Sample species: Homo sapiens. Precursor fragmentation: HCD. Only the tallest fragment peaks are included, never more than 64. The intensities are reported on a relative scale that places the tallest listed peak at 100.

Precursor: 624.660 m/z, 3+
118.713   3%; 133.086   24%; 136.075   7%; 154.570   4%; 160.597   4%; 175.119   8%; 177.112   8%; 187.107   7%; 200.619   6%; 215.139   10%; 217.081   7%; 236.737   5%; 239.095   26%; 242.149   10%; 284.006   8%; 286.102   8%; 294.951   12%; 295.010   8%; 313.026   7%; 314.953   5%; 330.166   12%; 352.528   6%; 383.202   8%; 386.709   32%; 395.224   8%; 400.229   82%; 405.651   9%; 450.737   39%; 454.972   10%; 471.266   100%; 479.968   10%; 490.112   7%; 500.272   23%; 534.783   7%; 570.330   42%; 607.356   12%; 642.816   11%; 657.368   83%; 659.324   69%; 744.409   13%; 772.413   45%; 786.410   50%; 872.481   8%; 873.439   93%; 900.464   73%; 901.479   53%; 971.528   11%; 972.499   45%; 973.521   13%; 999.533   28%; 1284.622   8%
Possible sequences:
  RPNYQLQVSESVAPGAR, probability 99%
Modified residues: none
Explained intensity: 77%
Backbone bonds with an ion: 10 of 16
Taxon: Homo sapiens
Annotation:
m/z 136.08: immonium Y
m/z 175.12: y1
m/z 187.11: int VS
m/z 200.62: y4++
m/z 217.08: int SE
m/z 242.15: int QL
m/z 330.17: b5++
m/z 383.20: y4-NH3
m/z 386.71: b6++
m/z 400.23: y4
m/z 450.74: b7++
m/z 471.27: y5
m/z 500.27: b8++
m/z 534.78: b9-H2O++
m/z 570.33: y6
m/z 642.82: b11-H2O++
m/z 657.37: y7
m/z 659.32: b5
m/z 744.41: a6
m/z 772.41: b6
m/z 786.41: y8
m/z 873.44: y9
m/z 900.46: b7
m/z 972.50: y10
m/z 999.53: b8
m/z 1284.62: b11-H2O